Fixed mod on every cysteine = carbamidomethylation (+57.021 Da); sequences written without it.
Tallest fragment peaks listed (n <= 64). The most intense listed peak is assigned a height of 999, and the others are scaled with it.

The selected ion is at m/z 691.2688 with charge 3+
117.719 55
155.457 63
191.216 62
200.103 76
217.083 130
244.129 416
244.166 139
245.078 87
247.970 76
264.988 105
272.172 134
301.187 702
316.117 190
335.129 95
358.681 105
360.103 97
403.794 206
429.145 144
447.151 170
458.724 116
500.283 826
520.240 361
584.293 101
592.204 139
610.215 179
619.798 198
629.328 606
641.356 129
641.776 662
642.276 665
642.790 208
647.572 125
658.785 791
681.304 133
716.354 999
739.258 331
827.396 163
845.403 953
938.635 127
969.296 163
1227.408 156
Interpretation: EGEMYEDDEEESEAQGPK - firm, 99%
Modifications: none
Molecular formula: C83H122N20O40S
Error: -0.1 ppm
Bonds covered: 11 of 17
Protein: Tubulin beta-3 chain (TUBB3, Q13509)
Position in protein: 433-450
Protein's organism: Homo sapiens
Explained peaks: [(200.103, "int(AQ)"), (217.083, "int(ES)"), (244.166, "y2"), (245.078, "int(ED)"), (301.187, "y3"), (316.117, "b3"), (358.681, "y7++"), (360.103, "int(EDD)"), (429.145, "b4-H2O"), (447.151, "b4"), (500.283, "y5"), (592.204, "b5-H2O"), (610.215, "b5"), (629.328, "y6"), (716.354, "y7"), (739.258, "b6"), (827.396, "y8-H2O"), (845.403, "y8"), (969.296, "b8"), (1227.408, "b10")]

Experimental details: In terms of species, the sample is from Homo sapiens. Fragmentation technique: HCD.